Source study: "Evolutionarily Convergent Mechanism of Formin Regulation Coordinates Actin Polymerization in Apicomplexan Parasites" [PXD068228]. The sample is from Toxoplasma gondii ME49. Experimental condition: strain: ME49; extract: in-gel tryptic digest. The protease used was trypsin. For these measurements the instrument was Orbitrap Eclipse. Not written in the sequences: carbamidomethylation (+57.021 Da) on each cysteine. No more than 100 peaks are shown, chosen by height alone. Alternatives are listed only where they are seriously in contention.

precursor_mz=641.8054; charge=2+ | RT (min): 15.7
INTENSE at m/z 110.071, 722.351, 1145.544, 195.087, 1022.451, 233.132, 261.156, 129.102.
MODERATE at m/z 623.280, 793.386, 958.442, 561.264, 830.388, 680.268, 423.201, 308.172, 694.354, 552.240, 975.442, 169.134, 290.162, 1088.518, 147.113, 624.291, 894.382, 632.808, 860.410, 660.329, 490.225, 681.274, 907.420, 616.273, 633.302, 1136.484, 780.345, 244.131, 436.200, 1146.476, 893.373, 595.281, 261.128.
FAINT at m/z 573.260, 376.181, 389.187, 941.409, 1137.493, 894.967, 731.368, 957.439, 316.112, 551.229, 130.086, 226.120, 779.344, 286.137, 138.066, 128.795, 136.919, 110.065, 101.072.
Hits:
  HGLDEAVANDNK - 99%
Mods: none
Elemental formula: C52H83N17O21
Theoretical neutral mass: 1281.5949 Da
Error: +1.0 ppm
Intensity explained: 68%
Cleavages seen: 11 of 11
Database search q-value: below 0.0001
Organism: Toxoplasma gondii
Residues the ladder does not order: none
Labelled peaks: y1 = 147.113, y2 = 261.156, y3 = 376.181, y4 = 490.225, y5 = 561.264, y6 = 660.329, y7 = 731.368, y8 = 860.410, y9 = 975.442, y10 = 1088.518, y11 = 1145.544, b2 = 195.087, b3 = 308.172, b4 = 423.201, b5 = 552.240, b6 = 623.280, b7 = 722.351, b8 = 793.386, b9 = 907.420, b10 = 1022.451, b11 = 1136.484, y1-H2O = 129.102, y1-NH3 = 130.086, y2-NH3 = 244.131, y9-H2O = 957.439, b3-H2O = 290.162, a6 = 595.281, a7 = 694.354, p-H2O++ = 632.808, GLD internal = 286.137, DEA internal = 316.112, imm(H) = 110.071, b11 isotope = 1137.493
Looks chimeric with: M(+15.99)LQNVEDNM(+15.99)R [z=2] - b2 = 261.128, b3 = 389.187, y3 = 436.200, y5 = 680.268, y7 = 893.373